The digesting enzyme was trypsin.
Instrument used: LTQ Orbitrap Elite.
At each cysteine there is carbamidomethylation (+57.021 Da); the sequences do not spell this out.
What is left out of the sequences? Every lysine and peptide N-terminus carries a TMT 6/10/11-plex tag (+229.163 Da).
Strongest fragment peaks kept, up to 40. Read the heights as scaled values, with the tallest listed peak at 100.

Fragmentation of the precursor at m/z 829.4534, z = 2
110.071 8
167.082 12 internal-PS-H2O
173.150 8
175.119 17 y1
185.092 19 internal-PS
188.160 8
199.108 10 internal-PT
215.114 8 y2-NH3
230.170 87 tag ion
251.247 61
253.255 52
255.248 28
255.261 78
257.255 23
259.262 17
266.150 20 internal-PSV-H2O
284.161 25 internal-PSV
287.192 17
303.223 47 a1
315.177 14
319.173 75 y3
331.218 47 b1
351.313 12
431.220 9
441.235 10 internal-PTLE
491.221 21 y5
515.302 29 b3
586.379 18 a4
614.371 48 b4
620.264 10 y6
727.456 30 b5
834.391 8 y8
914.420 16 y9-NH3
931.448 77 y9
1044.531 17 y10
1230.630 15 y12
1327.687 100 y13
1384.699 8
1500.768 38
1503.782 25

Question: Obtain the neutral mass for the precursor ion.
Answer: From (m/z − 1.00728) × 2 we get 1656.892 Da.

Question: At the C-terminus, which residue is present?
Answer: R, arginine.

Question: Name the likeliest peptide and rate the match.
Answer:
  TPSVIPTLEGDSGR [99%]